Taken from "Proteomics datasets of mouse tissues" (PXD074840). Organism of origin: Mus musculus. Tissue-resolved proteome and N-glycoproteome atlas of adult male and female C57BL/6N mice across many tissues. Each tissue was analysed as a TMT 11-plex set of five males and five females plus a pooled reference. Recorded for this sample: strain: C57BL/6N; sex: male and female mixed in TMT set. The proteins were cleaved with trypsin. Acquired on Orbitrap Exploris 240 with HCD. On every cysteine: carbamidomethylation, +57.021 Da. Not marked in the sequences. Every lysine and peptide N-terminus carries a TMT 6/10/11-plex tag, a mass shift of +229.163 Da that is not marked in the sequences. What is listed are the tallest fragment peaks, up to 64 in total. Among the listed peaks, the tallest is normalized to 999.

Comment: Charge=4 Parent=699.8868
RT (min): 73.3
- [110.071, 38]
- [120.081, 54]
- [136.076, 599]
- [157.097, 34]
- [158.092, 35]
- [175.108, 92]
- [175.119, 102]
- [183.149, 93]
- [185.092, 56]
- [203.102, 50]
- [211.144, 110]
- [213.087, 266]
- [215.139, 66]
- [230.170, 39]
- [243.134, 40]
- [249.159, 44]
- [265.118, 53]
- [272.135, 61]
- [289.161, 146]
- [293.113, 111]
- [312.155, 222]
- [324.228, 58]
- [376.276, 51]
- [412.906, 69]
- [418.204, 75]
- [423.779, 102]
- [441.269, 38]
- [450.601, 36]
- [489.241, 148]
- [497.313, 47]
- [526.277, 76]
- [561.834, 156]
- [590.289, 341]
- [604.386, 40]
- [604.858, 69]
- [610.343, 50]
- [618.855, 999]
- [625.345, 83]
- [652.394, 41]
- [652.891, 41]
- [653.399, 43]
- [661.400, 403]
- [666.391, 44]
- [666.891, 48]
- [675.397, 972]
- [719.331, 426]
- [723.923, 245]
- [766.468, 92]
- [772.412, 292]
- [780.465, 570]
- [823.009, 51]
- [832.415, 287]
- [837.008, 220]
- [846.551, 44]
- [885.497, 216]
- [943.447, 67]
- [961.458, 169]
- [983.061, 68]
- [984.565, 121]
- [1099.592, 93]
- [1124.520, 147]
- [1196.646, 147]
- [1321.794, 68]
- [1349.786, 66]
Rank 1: RIPLHFENIPLLYEIETAENR - 0.99
Molecular formula: C125[13C]4H203N32[15N]O36 | Monoisotopic mass: 2795.5173 Da | Mass error: +0.3 ppm | Share of listed intensity explained: 73% | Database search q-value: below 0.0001 | From protein: UDP-glucuronosyltransferase 2A3 (Ugt2a3, Q8BWQ1) | Location: 68-88 | Neutral mass: 2795.518 Da | Stretches of unproven order: R1-H5
What each peak is: 618.86 = b8^2; 675.40 = b9^2; 136.08 = Imm-Y; 780.47 = b11^2; 719.33 = y6; 590.29 = y5; 832.42 = y7; 723.92 = b10^2; 837.01 = b12^2; 961.46 = y8; 561.83 = b7^2; 489.24 = y4; 1124.52 = y9; 289.16 = y2; 293.11 = int(YE); 211.14 = int(IP); 175.12 = y1; 423.78 = b5^2; 183.15 = int(IP-CO); 418.20 = y3; 412.91 = b8^3; 983.06 = b14^2; 1321.79 = a9; 943.45 = y8-H2O; 1349.79 = b9; 215.14 = int(EI-CO); 272.14 = y2-NH3; 324.23 = int(IPL); 120.08 = Imm-F; 265.12 = int(YE-CO); 610.34 = b8-NH3^2; 666.89 = b9-NH3^2; 497.31 = b6^2; 846.55 = b5; 666.39 = b9-H2O^2; 243.13 = int(EI); 230.17 = tag ion; 110.07 = Imm-H; 450.60 = b9^3; 158.09 = y1-NH3